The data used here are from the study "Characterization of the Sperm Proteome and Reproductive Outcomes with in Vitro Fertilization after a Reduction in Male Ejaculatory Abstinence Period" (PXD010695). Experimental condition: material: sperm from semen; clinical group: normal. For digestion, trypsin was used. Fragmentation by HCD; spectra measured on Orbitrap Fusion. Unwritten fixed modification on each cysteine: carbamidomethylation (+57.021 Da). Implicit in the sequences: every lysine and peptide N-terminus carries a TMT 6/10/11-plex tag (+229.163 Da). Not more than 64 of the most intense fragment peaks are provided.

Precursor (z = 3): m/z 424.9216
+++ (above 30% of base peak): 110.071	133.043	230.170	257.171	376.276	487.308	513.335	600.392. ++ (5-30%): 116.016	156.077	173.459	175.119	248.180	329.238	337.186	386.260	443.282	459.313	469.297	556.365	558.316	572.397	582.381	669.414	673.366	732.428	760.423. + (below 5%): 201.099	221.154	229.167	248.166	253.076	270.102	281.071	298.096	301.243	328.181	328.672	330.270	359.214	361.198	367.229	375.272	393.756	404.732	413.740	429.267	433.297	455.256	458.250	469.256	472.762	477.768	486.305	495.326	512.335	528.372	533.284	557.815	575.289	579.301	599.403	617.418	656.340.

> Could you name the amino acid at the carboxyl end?
That is lysine (K).

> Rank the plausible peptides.
1. VGTLCHK: high

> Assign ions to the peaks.
376.28 → y1
513.34 → y2
257.17 → y2++
673.37 → y3
337.19 → y3++
472.76 → y6++
329.24 → b1
386.26 → b2
487.31 → b3
600.39 → b4
760.42 → b5
495.33 → y2-H2O
656.34 → y3-NH3
328.67 → y3-NH3++
469.30 → b3-H2O
582.38 → b4-H2O
301.24 → a1
459.31 → a3
572.40 → a4
732.43 → a5
270.10 → int CH-CO
298.10 → int CH
110.07 → imm H
133.04 → imm C(cam)
230.17 → cleaved tag